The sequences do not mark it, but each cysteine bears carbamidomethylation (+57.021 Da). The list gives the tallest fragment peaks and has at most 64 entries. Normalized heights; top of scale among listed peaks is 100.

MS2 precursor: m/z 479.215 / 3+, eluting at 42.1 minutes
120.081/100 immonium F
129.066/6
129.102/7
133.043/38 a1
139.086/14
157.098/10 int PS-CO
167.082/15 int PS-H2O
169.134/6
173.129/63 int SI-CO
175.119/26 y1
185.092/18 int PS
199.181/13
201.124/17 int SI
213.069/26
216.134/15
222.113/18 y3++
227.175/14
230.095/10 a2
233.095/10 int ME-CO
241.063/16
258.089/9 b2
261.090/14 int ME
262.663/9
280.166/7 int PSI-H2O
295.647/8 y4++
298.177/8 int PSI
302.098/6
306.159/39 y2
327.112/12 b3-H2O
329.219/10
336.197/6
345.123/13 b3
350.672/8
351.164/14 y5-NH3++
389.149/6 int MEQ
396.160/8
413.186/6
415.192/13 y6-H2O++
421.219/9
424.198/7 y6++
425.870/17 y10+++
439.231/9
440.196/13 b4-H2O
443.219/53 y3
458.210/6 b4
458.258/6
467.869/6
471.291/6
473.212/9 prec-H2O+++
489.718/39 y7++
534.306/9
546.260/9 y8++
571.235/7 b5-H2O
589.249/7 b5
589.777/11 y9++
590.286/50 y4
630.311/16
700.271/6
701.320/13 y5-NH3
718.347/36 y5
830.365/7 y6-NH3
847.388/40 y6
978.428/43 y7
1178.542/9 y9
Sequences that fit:
1) CPSIMEQFHMR [high, 99%]
Molecular formula: C60H94N18O17S3
Bonds covered: 10 of 10
From protein: Gamma-crystallin S (CRYGS, P06504)
Position in protein: 115-125
Observed mass: 1434.623 Da
Peptide ends: one end was not made by the enzyme
Residues whose order the peaks leave open: none

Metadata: Taxonomy: Bos taurus. Conditions of this sample: material: lens cortex (laser capture microdissected). The proteins were cleaved with trypsin. Precursors were fragmented using HCD; instrument: Q Exactive Plus.